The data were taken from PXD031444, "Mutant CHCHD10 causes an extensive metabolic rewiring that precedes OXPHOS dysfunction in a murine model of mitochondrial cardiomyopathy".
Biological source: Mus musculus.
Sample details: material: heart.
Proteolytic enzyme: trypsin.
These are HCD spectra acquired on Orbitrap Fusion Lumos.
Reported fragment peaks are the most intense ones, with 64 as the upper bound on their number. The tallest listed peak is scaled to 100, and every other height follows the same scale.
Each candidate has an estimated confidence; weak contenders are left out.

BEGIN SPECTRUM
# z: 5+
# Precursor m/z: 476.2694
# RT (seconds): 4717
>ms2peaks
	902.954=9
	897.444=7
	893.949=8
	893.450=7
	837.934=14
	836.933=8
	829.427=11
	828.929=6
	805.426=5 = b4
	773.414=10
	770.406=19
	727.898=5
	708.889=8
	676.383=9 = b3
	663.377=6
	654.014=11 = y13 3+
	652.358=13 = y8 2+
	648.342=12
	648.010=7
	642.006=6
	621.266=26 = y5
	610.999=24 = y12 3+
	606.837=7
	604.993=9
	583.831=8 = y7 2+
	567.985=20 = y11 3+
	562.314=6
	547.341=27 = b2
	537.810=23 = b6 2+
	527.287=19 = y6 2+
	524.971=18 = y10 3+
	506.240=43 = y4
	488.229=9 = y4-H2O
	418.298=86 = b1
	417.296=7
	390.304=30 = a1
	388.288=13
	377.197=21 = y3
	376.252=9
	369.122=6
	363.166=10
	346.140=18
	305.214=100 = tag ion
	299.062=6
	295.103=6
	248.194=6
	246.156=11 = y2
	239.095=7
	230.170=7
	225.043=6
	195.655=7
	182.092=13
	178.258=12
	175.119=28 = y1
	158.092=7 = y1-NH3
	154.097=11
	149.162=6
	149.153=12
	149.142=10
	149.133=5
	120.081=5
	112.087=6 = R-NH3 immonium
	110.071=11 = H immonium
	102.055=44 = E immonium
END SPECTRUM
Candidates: {"(tmtpro)-LEEEIRHLK(tmtpro)DEMAR": "99%"}
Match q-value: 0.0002 | Protein's organism: Mus musculus | Measured neutral mass: 2376.311 Da | Order not shown by the fragments: I5-R6